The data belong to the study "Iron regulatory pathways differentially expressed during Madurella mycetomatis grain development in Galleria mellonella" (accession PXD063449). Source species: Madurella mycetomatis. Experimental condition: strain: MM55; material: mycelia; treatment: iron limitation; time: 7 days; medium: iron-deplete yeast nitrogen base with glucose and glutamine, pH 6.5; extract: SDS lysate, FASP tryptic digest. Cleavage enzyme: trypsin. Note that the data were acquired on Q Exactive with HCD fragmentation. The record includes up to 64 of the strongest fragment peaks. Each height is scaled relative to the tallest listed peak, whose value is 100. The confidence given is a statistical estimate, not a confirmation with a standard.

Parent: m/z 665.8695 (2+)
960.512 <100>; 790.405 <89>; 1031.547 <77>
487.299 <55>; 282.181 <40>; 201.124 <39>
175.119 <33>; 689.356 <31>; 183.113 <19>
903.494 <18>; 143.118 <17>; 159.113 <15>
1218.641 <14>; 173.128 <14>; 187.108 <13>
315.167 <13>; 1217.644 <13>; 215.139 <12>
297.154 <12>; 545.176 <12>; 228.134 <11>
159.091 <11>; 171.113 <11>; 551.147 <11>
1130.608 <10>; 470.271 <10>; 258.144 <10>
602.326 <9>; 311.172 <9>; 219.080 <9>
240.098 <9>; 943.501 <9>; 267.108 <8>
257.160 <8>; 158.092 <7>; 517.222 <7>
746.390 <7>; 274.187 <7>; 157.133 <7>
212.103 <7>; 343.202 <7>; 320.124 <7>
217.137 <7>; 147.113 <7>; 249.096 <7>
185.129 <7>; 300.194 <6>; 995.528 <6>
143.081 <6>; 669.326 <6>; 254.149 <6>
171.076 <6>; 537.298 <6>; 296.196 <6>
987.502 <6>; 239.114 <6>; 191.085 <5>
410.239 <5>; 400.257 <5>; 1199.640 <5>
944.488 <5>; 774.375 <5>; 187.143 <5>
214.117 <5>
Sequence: ISVAGITSDNVVR
Confidence: very strong, 99%
Calculated monoisotopic mass: 1329.7252 Da; Precursor mass error: -0.6 ppm; Cleavages seen: 11 of 12; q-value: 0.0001; Protein: Aspartate aminotransferase (MMYC01_201510, A0A175WEB7); Residues: 399-411
Fragment annotation: 960.512 y9; 790.405 y7; 1031.547 y10; 487.299 y4; 282.181 b3-H2O; 201.124 b2; 175.119 y1; 689.356 y6; 183.113 b2-H2O; 903.494 y8; 143.118 internal-VA-CO; 159.113 internal-SV-CO; 1218.641 y12 iso1; 173.128 a2; 187.108 internal-SV; 315.167 internal-SVAG; 1217.644 y12; 215.139 internal-IT; 228.134 internal-VAG; 171.113 internal-VA; 1130.608 y11; 470.271 y4-NH3; 258.144 internal-SVA; 602.326 y5; 257.160 y2-NH3; 158.092 y1-NH3; 274.187 y2; 300.194 b3; 410.239 b5-H2O; 1199.640 y12-H2O; 187.143 internal-IT-CO; 214.117 internal-NV